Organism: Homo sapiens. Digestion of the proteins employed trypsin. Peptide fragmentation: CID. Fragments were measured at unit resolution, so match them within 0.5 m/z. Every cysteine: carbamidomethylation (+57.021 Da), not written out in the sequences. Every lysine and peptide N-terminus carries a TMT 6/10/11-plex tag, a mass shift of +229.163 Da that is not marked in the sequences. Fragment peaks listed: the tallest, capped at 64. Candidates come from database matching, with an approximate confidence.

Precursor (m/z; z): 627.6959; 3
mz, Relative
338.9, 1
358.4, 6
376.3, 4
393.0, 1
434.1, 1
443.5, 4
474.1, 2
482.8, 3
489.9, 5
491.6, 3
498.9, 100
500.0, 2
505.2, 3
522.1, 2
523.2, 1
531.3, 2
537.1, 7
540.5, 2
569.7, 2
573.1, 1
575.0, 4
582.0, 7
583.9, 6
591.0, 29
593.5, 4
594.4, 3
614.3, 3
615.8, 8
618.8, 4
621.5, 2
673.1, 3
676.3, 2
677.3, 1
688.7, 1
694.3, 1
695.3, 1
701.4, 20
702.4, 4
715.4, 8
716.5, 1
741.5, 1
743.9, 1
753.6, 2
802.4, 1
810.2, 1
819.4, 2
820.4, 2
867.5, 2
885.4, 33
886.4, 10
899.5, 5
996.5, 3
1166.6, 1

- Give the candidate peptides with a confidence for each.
  SPSLSPSPPSPLEK
Probability correct: 99%

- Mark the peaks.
  376.3 -> y1 | 482.8 -> b8-H2O++ | 498.9 -> y7++ | 505.2 -> y2 | 531.3 -> b9-H2O++ | 583.9 -> b10++ | 591.0 -> y9++ | 614.3 -> b4 | 701.4 -> b5 | 702.4 -> b5 13C | 715.4 -> y4 | 716.5 -> y4 13C | 867.5 -> b7-H2O | 885.4 -> b7 | 886.4 -> b7 13C | 899.5 -> y6 | 996.5 -> y7 | 1166.6 -> b10

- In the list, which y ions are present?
  y1, y2, y4, y6, y7 and y9.

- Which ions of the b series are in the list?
  b4, b5, b7 and b10.